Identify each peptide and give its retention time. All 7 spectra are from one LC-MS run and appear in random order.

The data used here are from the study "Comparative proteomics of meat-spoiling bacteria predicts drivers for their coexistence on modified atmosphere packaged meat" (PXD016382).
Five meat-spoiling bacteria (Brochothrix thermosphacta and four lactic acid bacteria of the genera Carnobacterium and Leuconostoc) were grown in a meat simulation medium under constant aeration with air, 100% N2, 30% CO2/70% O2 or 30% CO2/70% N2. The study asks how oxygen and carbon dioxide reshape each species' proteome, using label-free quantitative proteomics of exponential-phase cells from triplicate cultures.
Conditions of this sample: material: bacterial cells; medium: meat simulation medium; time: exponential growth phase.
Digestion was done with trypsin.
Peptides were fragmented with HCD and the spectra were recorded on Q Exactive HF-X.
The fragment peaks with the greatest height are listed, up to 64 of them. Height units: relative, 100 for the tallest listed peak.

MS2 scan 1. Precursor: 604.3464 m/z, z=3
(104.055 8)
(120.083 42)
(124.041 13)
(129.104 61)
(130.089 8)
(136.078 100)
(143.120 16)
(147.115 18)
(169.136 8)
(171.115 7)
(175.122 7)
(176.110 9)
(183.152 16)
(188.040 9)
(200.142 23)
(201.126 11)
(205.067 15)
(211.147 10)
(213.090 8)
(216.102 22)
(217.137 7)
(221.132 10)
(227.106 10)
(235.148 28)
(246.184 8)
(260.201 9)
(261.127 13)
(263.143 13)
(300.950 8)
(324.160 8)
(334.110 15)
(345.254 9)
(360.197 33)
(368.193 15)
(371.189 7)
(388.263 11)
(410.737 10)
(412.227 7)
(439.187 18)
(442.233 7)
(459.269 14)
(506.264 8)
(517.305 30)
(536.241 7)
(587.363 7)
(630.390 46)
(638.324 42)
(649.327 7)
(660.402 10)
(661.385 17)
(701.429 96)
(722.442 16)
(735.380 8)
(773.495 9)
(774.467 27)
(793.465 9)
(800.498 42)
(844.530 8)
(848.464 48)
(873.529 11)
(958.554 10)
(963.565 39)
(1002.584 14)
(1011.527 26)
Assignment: AKPDPEPIYVALEQLK, probability 99%
Assigned peaks:
(104.055 8) none
(120.083 42) none
(124.041 13) none
(129.104 61) y1-H2O
(130.089 8) y1-NH3
(136.078 100) Imm-Y
(143.120 16) internal-VA-CO
(147.115 18) y1
(169.136 8) none
(171.115 7) internal-VA
(175.122 7) none
(176.110 9) none
(183.152 16) internal-PI-CO
(188.040 9) none
(200.142 23) b2
(201.126 11) none
(205.067 15) none
(211.147 10) internal-PI
(213.090 8) internal-PD
(216.102 22) none
(217.137 7) none
(221.132 10) none
(227.106 10) internal-PE
(235.148 28) internal-YV-CO
(246.184 8) none
(260.201 9) y2
(261.127 13) none
(263.143 13) internal-YV
(300.950 8) none
(324.160 8) internal-PEP
(334.110 15) none
(345.254 9) none
(360.197 33) none
(368.193 15) b7(2+)
(371.189 7) none
(388.263 11) y3
(410.737 10) none
(412.227 7) b4
(439.187 18) internal-PDPE
(442.233 7) internal-ALEQ
(459.269 14) none
(506.264 8) b9(2+)
(517.305 30) y4
(536.241 7) internal-PDPEP
(587.363 7) none
(630.390 46) y5
(638.324 42) b6
(649.327 7) internal-PDPEPI
(660.402 10) none
(661.385 17) none
(701.429 96) y6
(722.442 16) none
(735.380 8) b7
(773.495 9) none
(774.467 27) none
(793.465 9) none
(800.498 42) y7
(844.530 8) none
(848.464 48) b8
(873.529 11) none
(958.554 10) none
(963.565 39) y8
(1002.584 14) none
(1011.527 26) b9
Recorded at 56.8 min

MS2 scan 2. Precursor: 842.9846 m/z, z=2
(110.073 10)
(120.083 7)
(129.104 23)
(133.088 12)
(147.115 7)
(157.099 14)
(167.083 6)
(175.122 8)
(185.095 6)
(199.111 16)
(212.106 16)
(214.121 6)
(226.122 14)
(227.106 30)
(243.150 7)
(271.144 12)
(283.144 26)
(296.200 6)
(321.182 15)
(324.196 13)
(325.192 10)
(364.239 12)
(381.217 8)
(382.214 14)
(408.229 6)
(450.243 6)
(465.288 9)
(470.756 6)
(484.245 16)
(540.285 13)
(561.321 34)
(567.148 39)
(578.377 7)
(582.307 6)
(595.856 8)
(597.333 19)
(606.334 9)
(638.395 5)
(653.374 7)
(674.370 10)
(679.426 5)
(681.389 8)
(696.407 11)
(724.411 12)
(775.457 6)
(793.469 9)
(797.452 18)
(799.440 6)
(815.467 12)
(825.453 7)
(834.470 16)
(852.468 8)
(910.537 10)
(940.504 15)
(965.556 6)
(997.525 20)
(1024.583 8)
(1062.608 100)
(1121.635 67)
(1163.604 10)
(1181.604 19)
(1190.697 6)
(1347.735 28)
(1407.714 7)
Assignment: (pyro)-QLVGNKPLQAITYTR, probability 99%
Assigned peaks:
(110.073 10) none
(120.083 7) none
(129.104 23) none
(133.088 12) none
(147.115 7) none
(157.099 14) none
(167.083 6) none
(175.122 8) y1
(185.095 6) none
(199.111 16) none
(212.106 16) none
(214.121 6) none
(226.122 14) none
(227.106 30) none
(243.150 7) none
(271.144 12) internal-VGN
(283.144 26) none
(296.200 6) a3
(321.182 15) none
(324.196 13) b3
(325.192 10) none
(364.239 12) none
(381.217 8) b4
(382.214 14) none
(408.229 6) none
(450.243 6) none
(465.288 9) none
(470.756 6) none
(484.245 16) none
(540.285 13) y4
(561.321 34) none
(567.148 39) none
(578.377 7) none
(582.307 6) none
(595.856 8) y10(2+)
(597.333 19) none
(606.334 9) b6-NH3
(638.395 5) none
(653.374 7) y5
(674.370 10) none
(679.426 5) none
(681.389 8) y12(2+)
(696.407 11) none
(724.411 12) y6
(775.457 6) none
(793.469 9) none
(797.452 18) none
(799.440 6) none
(815.467 12) none
(825.453 7) none
(834.470 16) prec-NH3(2+)
(852.468 8) y7
(910.537 10) none
(940.504 15) none
(965.556 6) y8
(997.525 20) none
(1024.583 8) none
(1062.608 100) y9
(1121.635 67) none
(1163.604 10) none
(1181.604 19) none
(1190.697 6) y10
(1347.735 28) none
(1407.714 7) none
Probably mixed in: ILHTLTNM(ox)GPSPEPNLTVLYSSK (3+), giving y1 at 147.12; y3 at 321.18; b3 at 364.24; b4 at 465.29; y4 at 484.25; b5 at 578.38; y5 at 597.33; b6 at 679.43; y6 at 696.41; b7 at 793.47; y7 at 797.45; y8 at 910.54; b8 at 940.50; b9 at 997.53; y9 at 1024.58; y10 at 1121.64; y12 at 1347.74; b13 at 1407.71
Recorded at 51.1 min

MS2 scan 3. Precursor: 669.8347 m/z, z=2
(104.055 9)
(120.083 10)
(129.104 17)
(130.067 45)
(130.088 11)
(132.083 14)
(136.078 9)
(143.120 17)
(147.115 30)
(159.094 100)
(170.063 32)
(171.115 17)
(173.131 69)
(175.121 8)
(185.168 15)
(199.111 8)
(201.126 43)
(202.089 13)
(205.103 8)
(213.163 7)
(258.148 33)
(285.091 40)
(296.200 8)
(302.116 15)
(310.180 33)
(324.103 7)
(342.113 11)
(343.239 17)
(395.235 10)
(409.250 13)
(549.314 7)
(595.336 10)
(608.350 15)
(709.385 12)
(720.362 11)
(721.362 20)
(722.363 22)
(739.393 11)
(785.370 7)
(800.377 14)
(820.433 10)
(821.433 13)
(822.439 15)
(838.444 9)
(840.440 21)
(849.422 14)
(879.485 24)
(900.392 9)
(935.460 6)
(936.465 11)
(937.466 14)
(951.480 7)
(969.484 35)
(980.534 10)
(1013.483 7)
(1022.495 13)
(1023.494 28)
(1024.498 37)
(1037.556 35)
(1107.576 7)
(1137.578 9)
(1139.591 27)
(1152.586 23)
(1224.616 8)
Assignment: WDGTGLNWVYK, probability 99%
Assigned peaks:
(104.055 9) none
(120.083 10) none
(129.104 17) y1-H2O
(130.067 45) none
(130.088 11) y1-NH3
(132.083 14) none
(136.078 9) Imm-Y
(143.120 17) none
(147.115 30) y1
(159.094 100) Imm-W
(170.063 32) none
(171.115 17) none
(173.131 69) none
(175.121 8) none
(185.168 15) none
(199.111 8) none
(201.126 43) none
(202.089 13) none
(205.103 8) none
(213.163 7) none
(258.148 33) none
(285.091 40) none
(296.200 8) none
(302.116 15) b2
(310.180 33) y2
(324.103 7) none
(342.113 11) none
(343.239 17) none
(395.235 10) none
(409.250 13) y3
(549.314 7) none
(595.336 10) y4
(608.350 15) none
(709.385 12) none
(720.362 11) none
(721.362 20) none
(722.363 22) none
(739.393 11) none
(785.370 7) none
(800.377 14) none
(820.433 10) none
(821.433 13) none
(822.439 15) none
(838.444 9) none
(840.440 21) none
(849.422 14) none
(879.485 24) y7
(900.392 9) none
(935.460 6) none
(936.465 11) none
(937.466 14) none
(951.480 7) none
(969.484 35) none
(980.534 10) y8
(1013.483 7) none
(1022.495 13) none
(1023.494 28) none
(1024.498 37) none
(1037.556 35) y9
(1107.576 7) none
(1137.578 9) none
(1139.591 27) none
(1152.586 23) y10
(1224.616 8) none
Recorded at 53.7 min

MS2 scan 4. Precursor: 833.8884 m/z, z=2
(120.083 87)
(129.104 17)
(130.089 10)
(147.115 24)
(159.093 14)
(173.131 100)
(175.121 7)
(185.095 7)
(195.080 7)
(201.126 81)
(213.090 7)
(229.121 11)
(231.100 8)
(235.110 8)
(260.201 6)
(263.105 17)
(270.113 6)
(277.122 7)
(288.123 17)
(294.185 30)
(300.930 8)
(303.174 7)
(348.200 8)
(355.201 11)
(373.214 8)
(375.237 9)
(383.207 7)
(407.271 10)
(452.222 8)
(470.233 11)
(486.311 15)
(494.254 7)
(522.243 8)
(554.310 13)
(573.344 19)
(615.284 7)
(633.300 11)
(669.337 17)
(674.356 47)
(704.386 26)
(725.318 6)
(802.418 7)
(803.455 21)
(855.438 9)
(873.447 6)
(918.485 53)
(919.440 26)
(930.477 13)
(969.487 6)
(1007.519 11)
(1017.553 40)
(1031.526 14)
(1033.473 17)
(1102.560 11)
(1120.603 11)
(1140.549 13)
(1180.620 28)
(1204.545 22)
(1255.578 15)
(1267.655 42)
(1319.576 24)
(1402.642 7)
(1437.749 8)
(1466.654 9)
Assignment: SLFDGNNSYDM(ox)LFK, probability 99%
Assigned peaks:
(120.083 87) Imm-F
(129.104 17) y1-H2O
(130.089 10) y1-NH3
(147.115 24) y1
(159.093 14) none
(173.131 100) a2
(175.121 7) none
(185.095 7) none
(195.080 7) none
(201.126 81) b2
(213.090 7) none
(229.121 11) none
(231.100 8) none
(235.110 8) internal-FD-CO
(260.201 6) none
(263.105 17) internal-FD
(270.113 6) none
(277.122 7) none
(288.123 17) none
(294.185 30) y2
(300.930 8) none
(303.174 7) none
(348.200 8) b3
(355.201 11) none
(373.214 8) none
(375.237 9) none
(383.207 7) none
(407.271 10) y3
(452.222 8) none
(470.233 11) none
(486.311 15) none
(494.254 7) none
(522.243 8) none
(554.310 13) y4
(573.344 19) none
(615.284 7) none
(633.300 11) none
(669.337 17) y5
(674.356 47) none
(704.386 26) none
(725.318 6) y12-NH3(2+)
(802.418 7) none
(803.455 21) none
(855.438 9) y7-CH4SO
(873.447 6) none
(918.485 53) none
(919.440 26) y7
(930.477 13) none
(969.487 6) y8-CH4SO
(1007.519 11) none
(1017.553 40) none
(1031.526 14) none
(1033.473 17) y8
(1102.560 11) none
(1120.603 11) none
(1140.549 13) y10-CH4SO
(1180.620 28) none
(1204.545 22) y10
(1255.578 15) y11-CH4SO
(1267.655 42) none
(1319.576 24) y11
(1402.642 7) y12-CH4SO
(1437.749 8) none
(1466.654 9) y12
Probably mixed in: ETGLSYVDVMSPLTR (2+), giving y1 at 175.12; b2 at 231.10; b3 at 288.12; y4 at 486.31; y5 at 573.34; y6 at 704.39; y7 at 803.46; y8 at 918.49; y9 at 1017.55; y10 at 1180.62; y11 at 1267.66
Recorded at 56.5 min

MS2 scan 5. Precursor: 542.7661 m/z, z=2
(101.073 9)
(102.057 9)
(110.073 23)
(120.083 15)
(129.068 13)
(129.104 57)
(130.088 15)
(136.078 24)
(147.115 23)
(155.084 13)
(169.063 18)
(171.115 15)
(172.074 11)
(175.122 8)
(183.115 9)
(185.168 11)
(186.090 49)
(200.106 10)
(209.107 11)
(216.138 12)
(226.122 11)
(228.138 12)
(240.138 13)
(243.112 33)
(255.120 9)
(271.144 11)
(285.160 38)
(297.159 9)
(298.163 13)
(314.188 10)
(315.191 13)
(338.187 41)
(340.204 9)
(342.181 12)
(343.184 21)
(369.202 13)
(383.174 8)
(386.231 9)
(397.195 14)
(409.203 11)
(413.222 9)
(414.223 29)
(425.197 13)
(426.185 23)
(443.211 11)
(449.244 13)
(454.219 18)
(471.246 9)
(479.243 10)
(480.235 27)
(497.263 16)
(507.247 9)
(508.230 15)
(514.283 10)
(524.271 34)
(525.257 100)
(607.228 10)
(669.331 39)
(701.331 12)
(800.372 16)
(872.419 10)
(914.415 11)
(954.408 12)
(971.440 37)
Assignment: IGNMGYSSQK, probability 99%
Assigned peaks:
(101.073 9) Imm-Q
(102.057 9) none
(110.073 23) none
(120.083 15) none
(129.068 13) none
(129.104 57) y1-H2O
(130.088 15) y1-NH3
(136.078 24) Imm-Y
(147.115 23) y1
(155.084 13) none
(169.063 18) none
(171.115 15) b2
(172.074 11) none
(175.122 8) none
(183.115 9) none
(185.168 11) none
(186.090 49) none
(200.106 10) none
(209.107 11) none
(216.138 12) none
(226.122 11) none
(228.138 12) none
(240.138 13) none
(243.112 33) none
(255.120 9) none
(271.144 11) none
(285.160 38) b3
(297.159 9) none
(298.163 13) none
(314.188 10) none
(315.191 13) none
(338.187 41) none
(340.204 9) none
(342.181 12) none
(343.184 21) none
(369.202 13) none
(383.174 8) none
(386.231 9) none
(397.195 14) none
(409.203 11) none
(413.222 9) none
(414.223 29) none
(425.197 13) none
(426.185 23) none
(443.211 11) none
(449.244 13) y4
(454.219 18) none
(471.246 9) none
(479.243 10) none
(480.235 27) none
(497.263 16) none
(507.247 9) none
(508.230 15) none
(514.283 10) none
(524.271 34) none
(525.257 100) none
(607.228 10) none
(669.331 39) y6
(701.331 12) none
(800.372 16) y7
(872.419 10) none
(914.415 11) y8
(954.408 12) y9-NH3
(971.440 37) y9
Recorded at 29.0 min

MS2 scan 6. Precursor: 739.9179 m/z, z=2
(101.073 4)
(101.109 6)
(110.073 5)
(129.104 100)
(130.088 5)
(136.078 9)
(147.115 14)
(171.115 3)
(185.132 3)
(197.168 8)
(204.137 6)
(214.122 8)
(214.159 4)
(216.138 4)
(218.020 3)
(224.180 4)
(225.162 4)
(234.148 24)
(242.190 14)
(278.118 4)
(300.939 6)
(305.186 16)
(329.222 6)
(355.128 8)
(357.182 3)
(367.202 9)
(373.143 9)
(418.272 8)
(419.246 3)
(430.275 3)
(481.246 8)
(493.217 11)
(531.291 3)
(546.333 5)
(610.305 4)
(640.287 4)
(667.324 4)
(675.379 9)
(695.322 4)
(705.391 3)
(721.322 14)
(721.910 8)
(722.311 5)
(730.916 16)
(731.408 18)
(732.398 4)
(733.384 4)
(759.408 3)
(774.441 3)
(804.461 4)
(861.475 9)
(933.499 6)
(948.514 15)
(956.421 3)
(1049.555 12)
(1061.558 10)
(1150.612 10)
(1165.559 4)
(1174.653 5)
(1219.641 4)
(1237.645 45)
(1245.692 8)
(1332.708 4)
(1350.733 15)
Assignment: KLSTTSSVEQLASK, probability 99%
Assigned peaks:
(101.073 4) Imm-Q
(101.109 6) a1
(110.073 5) none
(129.104 100) y1-H2O
(130.088 5) y1-NH3
(136.078 9) none
(147.115 14) y1
(171.115 3) none
(185.132 3) internal-LA
(197.168 8) none
(204.137 6) none
(214.122 8) none
(214.159 4) none
(216.138 4) y2-H2O
(218.020 3) none
(224.180 4) b2-H2O
(225.162 4) b2-NH3
(234.148 24) y2
(242.190 14) b2
(278.118 4) none
(300.939 6) none
(305.186 16) y3
(329.222 6) b3
(355.128 8) none
(357.182 3) internal-VEQ
(367.202 9) none
(373.143 9) none
(418.272 8) y4
(419.246 3) none
(430.275 3) b4
(481.246 8) none
(493.217 11) none
(531.291 3) b10(2+)
(546.333 5) y5
(610.305 4) none
(640.287 4) none
(667.324 4) none
(675.379 9) y6
(695.322 4) none
(705.391 3) b7
(721.322 14) none
(721.910 8) none
(722.311 5) none
(730.916 16) prec-H2O(2+)
(731.408 18) prec-NH3(2+)
(732.398 4) none
(733.384 4) none
(759.408 3) none
(774.441 3) y7
(804.461 4) b8
(861.475 9) y8
(933.499 6) b9
(948.514 15) y9
(956.421 3) none
(1049.555 12) y10
(1061.558 10) b10
(1150.612 10) y11
(1165.559 4) none
(1174.653 5) b11
(1219.641 4) y12-H2O
(1237.645 45) y12
(1245.692 8) b12
(1332.708 4) b13
(1350.733 15) y13
Recorded at 34.9 min

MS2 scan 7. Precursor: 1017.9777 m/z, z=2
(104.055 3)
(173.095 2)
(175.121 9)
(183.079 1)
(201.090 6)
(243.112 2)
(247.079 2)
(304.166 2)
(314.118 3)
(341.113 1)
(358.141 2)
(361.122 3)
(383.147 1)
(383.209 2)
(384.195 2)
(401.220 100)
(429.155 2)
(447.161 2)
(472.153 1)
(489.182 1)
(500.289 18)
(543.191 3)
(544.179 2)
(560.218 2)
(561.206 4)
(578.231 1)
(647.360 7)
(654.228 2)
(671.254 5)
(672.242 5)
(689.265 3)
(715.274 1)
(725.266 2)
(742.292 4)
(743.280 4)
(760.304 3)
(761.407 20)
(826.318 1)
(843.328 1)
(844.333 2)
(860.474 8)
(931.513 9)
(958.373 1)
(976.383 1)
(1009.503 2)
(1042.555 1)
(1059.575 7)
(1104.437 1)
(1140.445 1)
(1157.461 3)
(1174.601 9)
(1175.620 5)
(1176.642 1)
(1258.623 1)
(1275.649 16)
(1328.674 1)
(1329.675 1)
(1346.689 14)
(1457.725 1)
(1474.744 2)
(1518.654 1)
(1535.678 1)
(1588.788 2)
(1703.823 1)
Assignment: EAMDNQATDQAVNFVPER, probability 99%
Assigned peaks:
(104.055 3) Imm-M
(173.095 2) a2
(175.121 9) y1
(183.079 1) b2-H2O
(201.090 6) b2
(243.112 2) internal-NQ
(247.079 2) internal-MD
(304.166 2) y2
(314.118 3) b3-H2O
(341.113 1) none
(358.141 2) internal-DNQ
(361.122 3) internal-MDN
(383.147 1) none
(383.209 2) y3-H2O
(384.195 2) y3-NH3
(401.220 100) y3
(429.155 2) b4-H2O
(447.161 2) b4
(472.153 1) none
(489.182 1) internal-MDNQ
(500.289 18) y4
(543.191 3) b5-H2O
(544.179 2) b5-NH3
(560.218 2) none
(561.206 4) b5
(578.231 1) none
(647.360 7) y5
(654.228 2) none
(671.254 5) b6-H2O
(672.242 5) b6-NH3
(689.265 3) b6
(715.274 1) none
(725.266 2) none
(742.292 4) b7-H2O
(743.280 4) b7-NH3
(760.304 3) b7
(761.407 20) y6
(826.318 1) none
(843.328 1) none
(844.333 2) b8-NH3
(860.474 8) y7
(931.513 9) y8
(958.373 1) b9-H2O
(976.383 1) b9
(1009.503 2) none
(1042.555 1) y9-NH3
(1059.575 7) y9
(1104.437 1) b10
(1140.445 1) none
(1157.461 3) b11-H2O
(1174.601 9) y10
(1175.620 5) none
(1176.642 1) none
(1258.623 1) y11-NH3
(1275.649 16) y11
(1328.674 1) y12-H2O
(1329.675 1) y12-H2O isotope
(1346.689 14) y12
(1457.725 1) y13-NH3
(1474.744 2) y13
(1518.654 1) none
(1535.678 1) none
(1588.788 2) y14
(1703.823 1) y15
Recorded at 44.6 min